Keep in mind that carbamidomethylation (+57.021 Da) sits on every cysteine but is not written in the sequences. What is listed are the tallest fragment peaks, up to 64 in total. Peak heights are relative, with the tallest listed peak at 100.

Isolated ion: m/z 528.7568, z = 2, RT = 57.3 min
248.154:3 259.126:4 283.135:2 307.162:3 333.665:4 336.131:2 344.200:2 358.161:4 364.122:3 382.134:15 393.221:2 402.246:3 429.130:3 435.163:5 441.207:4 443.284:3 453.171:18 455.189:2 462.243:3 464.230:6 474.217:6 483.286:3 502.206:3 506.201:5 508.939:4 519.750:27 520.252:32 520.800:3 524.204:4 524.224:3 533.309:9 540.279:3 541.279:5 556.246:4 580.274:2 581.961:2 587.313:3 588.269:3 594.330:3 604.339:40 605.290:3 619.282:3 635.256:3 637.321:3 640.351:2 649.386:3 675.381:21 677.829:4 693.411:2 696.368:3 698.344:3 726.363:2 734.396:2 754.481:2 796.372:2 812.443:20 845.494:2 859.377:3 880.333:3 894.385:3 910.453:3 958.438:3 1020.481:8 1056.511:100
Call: EDHAALTGSR
Estimated confidence: 99%
Runners-up: none found
PTMs: none | Chemical formula: C42H69N15O17 | Calculated mass: 1055.4996 Da | Error: -0.5 ppm | Matched intensity: 47% | Backbone bonds with an ion: 5 of 9 | Precursor neutral mass: 1055.499 Da | Order taken from the database: L6-R10
Interpreted peaks: 604.34 = y(6) | 520.25 = p-NH3++ | 519.75 = p-H2O++ | 675.38 = y(7) | 812.44 = y(8) | 453.17 = b(4) | 382.13 = b(3) | 533.31 = y(5) | 464.23 = y(9)++ | 506.20 = b(5)-H2O | 435.16 = b(4)-H2O | 524.20 = b(5) | 619.28 = b(6)-H2O | 587.31 = y(6)-NH3 | 910.45 = y(9)-NH3 | 364.12 = b(3)-H2O | 393.22 = internal-HAAL

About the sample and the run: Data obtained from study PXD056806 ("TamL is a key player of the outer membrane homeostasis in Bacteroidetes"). The sample under study is from Flavobacterium johnsoniae. The enzyme used for digestion was trypsin. Instrument = timsTOF Pro.